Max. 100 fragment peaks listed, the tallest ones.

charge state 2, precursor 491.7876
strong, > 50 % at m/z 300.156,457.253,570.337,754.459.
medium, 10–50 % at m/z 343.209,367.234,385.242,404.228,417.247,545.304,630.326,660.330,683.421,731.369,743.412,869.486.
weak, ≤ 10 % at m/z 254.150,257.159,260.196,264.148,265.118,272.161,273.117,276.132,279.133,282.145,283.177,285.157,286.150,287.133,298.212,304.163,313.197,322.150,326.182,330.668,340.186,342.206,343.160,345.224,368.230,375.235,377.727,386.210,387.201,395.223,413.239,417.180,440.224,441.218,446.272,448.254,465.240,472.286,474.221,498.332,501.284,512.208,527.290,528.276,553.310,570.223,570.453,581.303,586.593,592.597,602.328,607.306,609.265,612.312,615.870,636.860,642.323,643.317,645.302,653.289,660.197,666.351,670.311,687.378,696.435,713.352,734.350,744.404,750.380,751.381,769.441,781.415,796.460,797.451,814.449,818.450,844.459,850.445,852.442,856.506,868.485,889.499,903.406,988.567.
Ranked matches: {"LDALLNPAR": 0.99}
Mods: none
Elemental formula: C43H75N13O13
Matched intensity: 57%
Cleavages seen: 6 of 8
Order not shown by the fragments: P7-R9
Fragment ions: {"y3": 343.21, "y4": 457.25, "y5": 570.34, "y6": 683.42, "y7": 754.46, "y8": 869.49, "b3": 300.16, "b4": 413.24, "y3-17": 326.18, "y4-17": 440.22, "y5-17": 553.31, "b3-18": 282.15, "a3": 272.16, "a4": 385.24, "int(ALL)": 298.21}
Further peaks fit a co-eluting peptide: KQFPELADQLER, charge 3, m/z 491.93; its peaks: b2 257.16, y2 304.16, b3 404.23, y3 417.25, b4 501.28, y4 545.30, b5 630.33, y5 660.33, y6 731.37, b6 743.41, b7 814.45, y7 844.46

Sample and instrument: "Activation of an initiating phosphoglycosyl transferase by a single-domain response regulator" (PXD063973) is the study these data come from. The sample was taken from Myxococcus xanthus DK 1622. Sample details: strain: DK1622 background; material: cells. Protease for the digest: trypsin. The spectra come from Orbitrap Exploris 480, and fragmentation was by HCD.